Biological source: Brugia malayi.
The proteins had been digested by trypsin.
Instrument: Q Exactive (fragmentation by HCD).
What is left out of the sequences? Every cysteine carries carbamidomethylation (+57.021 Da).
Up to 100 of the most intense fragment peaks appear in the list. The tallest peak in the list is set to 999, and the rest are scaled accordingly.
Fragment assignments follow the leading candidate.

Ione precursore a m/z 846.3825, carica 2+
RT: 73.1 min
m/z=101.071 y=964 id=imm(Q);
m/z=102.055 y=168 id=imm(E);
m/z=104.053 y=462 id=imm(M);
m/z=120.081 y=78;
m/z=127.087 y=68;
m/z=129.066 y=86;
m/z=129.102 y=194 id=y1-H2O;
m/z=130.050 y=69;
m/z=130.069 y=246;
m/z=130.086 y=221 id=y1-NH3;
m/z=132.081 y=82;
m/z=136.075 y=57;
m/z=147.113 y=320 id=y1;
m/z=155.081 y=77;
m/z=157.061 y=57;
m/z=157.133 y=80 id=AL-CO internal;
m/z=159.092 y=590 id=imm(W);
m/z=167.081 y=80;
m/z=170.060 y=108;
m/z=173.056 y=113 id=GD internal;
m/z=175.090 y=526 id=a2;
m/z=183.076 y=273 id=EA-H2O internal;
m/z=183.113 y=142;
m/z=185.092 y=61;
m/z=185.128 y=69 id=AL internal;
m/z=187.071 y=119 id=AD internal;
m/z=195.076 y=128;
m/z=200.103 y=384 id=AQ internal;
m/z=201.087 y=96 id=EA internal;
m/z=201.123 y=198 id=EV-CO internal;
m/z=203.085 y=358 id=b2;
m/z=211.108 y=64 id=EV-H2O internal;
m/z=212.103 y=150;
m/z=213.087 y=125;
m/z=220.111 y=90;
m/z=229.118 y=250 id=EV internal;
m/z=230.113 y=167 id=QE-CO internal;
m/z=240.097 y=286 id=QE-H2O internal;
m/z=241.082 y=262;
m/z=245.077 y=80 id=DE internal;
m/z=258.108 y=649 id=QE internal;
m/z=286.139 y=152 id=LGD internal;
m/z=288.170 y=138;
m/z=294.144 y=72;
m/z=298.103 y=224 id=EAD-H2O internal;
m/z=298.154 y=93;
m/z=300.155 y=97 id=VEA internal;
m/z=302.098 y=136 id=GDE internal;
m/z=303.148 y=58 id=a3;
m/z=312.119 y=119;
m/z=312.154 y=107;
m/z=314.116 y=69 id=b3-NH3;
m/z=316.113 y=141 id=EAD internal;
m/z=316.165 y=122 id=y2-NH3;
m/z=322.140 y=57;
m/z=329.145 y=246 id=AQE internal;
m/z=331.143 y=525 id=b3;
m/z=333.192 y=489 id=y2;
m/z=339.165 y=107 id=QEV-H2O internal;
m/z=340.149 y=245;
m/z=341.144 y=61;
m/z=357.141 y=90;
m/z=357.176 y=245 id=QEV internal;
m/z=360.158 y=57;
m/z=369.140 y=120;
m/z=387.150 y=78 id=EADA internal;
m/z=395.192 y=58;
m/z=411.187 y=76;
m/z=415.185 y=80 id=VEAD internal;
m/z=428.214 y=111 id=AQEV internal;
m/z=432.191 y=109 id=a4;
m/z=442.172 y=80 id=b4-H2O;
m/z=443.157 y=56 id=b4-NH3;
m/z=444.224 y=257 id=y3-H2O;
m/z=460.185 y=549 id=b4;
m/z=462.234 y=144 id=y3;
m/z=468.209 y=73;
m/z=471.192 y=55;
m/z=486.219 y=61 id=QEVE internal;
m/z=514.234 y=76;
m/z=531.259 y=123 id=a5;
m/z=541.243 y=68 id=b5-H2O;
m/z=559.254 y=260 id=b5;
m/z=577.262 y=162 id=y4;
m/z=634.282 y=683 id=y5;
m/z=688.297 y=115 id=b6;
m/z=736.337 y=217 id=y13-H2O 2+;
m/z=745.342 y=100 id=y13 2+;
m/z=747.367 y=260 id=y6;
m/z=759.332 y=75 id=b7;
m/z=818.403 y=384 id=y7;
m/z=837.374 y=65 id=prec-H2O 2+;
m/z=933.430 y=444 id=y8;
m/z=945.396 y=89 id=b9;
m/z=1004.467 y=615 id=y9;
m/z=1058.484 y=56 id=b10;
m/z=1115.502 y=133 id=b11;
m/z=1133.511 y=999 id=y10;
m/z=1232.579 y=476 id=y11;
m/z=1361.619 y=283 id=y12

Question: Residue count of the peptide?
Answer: Residue count: 15.

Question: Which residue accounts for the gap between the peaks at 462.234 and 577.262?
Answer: The two peaks differ by 115.028; this matches aspartate (D), residue mass 115.027.

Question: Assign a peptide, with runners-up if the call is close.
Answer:
1. MAQEVEADALGDEWK, 0.99

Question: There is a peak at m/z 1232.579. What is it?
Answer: The peak at m/z 1232.579 is the ion y11, which here means the last 11 residues (VEADALGDEWK), charge 1+.

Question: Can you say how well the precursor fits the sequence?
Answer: The expected m/z is 846.3827, making the error -0.2 ppm.

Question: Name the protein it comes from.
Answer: 40S ribosomal protein S6 (Bma-rps-6, A0A5S6PAU2), residues 32 to 46.